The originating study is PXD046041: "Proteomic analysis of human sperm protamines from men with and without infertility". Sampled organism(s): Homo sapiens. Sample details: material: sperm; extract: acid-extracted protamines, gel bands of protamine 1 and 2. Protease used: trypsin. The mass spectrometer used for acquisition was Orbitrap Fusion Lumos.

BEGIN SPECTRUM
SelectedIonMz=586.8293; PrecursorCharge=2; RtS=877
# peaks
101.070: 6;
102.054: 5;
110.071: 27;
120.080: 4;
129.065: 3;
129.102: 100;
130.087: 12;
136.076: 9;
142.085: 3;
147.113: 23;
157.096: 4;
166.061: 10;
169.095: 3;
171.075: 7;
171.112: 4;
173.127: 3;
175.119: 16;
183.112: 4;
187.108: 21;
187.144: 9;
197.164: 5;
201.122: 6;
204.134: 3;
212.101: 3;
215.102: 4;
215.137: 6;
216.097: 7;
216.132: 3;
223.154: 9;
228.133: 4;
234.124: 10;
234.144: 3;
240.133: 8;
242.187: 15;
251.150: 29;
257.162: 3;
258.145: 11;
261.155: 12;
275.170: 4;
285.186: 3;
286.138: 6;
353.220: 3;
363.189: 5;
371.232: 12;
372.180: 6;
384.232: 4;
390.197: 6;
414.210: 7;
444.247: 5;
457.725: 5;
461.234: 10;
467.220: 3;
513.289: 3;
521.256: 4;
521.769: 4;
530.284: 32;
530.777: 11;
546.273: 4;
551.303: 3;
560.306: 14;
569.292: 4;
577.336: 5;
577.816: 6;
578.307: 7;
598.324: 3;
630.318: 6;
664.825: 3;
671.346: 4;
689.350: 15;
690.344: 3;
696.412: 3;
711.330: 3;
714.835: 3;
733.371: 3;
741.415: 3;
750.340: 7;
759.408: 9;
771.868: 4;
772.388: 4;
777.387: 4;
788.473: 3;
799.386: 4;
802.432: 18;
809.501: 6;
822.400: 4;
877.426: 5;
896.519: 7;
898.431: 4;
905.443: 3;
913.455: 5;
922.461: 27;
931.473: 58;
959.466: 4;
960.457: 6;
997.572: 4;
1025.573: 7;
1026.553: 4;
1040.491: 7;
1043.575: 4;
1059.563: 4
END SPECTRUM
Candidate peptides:
1) LKELEVAEGGK (99%)
Error: -0.7 ppm; Share of listed intensity explained: 47%; Backbone bonds with an ion: 10 of 10; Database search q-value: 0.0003; Protein: Hsp90 co-chaperone Cdc37 (CDC37, Q16543); Protein positions: 68-78; Observed mass: 1171.644 Da
Ions assigned:
  129.102 y(1)-H2O
  931.473 y(9)
  530.284 y(10)^2
  147.113 y(1)
  187.108 y(2)-NH3
  802.432 y(8)
  689.350 y(7)
  242.187 b(2)
  560.306 y(6)
  261.155 y(3)
  130.087 y(1)-NH3
  371.232 b(3)
  461.234 y(5)
  578.307 p-NH3^2
  577.816 p-H2O^2
  390.197 y(4)
  913.455 y(9)-H2O
  102.054 Imm-E
  457.725 y(9)-NH3^2
  521.769 y(10)-NH3^2
  1059.563 y(10)
  671.346 y(7)-H2O
  1026.553 b(10)
  204.134 y(2)
  353.220 b(3)-H2O